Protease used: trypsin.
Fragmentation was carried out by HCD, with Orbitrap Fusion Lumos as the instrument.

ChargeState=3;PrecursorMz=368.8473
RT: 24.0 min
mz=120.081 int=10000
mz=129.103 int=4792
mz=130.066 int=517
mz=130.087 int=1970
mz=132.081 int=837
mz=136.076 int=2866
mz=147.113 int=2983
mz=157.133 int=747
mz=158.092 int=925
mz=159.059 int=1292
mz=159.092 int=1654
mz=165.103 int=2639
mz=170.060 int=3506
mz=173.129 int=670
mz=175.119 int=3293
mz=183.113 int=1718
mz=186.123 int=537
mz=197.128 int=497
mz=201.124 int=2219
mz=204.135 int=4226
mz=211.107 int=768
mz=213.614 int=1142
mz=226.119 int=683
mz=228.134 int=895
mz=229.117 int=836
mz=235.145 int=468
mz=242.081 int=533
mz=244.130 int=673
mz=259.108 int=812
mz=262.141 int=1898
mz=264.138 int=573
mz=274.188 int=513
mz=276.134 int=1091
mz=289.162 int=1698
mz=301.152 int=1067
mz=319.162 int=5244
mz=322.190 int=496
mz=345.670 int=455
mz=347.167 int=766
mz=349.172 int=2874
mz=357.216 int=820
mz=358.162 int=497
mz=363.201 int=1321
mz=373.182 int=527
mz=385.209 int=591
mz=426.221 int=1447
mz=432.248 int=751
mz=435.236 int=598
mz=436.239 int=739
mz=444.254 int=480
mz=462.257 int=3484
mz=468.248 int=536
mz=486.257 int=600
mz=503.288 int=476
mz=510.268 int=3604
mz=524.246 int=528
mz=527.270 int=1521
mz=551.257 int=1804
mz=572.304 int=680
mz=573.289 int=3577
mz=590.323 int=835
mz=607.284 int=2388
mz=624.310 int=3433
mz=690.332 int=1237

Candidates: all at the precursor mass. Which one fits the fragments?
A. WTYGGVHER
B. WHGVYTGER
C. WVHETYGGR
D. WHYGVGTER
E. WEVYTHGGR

Best fit: E
b and y ions with a match: 1 for A, 1 for B, 2 for C, 1 for D and 8 for E.

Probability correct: 99%
Peak annotations: 136.076 is Y immonium, 158.092 is y(1)-NH3, 159.092 is W immonium, 175.119 is y(1), 213.614 is y(4)^2, 264.138 is y(5)^2, 289.162 is y(3), 345.670 is y(6)^2, 426.221 is y(4), 527.270 is y(5), 690.332 is y(6)